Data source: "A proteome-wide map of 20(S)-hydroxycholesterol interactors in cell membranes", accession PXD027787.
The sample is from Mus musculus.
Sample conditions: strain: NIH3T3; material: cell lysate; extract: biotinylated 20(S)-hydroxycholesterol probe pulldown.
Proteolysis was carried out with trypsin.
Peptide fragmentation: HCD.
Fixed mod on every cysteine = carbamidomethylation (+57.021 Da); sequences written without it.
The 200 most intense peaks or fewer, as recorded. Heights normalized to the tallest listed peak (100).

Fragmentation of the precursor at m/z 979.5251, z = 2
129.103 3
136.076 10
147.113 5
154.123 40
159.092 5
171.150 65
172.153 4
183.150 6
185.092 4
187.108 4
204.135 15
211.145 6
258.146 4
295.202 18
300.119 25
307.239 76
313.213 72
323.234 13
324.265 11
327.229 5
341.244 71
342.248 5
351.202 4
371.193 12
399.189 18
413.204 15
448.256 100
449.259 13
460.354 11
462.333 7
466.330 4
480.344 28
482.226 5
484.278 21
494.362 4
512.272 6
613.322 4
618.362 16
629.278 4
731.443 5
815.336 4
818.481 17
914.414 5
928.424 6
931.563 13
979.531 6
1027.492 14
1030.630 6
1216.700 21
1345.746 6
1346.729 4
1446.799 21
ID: LPSDVTEGEVISLGLPFGK (confidence 0.99)
Matched intensity: 44%
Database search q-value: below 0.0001
Measured neutral mass: 1957.036 Da
Assignments:
* 129.10 = y1-H2O
* 147.11 = y1
* 183.15 = a2
* 187.11 = y2-NH3
* 204.14 = y2
* 211.15 = b2
* 258.15 = int SLG
* 300.12 = int PSD
* 351.20 = y3
* 399.19 = int PSDV
* 413.20 = b4
* 448.26 = y4
* 449.26 = y4 isotope
* 484.28 = a5
* 512.27 = b5
* 613.32 = b6
* 618.36 = y6
* 629.28 = int PSDVTE
* 731.44 = y7
* 818.48 = y8
* 928.42 = b9
* 931.56 = y9
* 979.53 = parent++
* 1027.49 = b10
* 1030.63 = y10
* 1216.70 = y12
* 1345.75 = y13
* 1446.80 = y14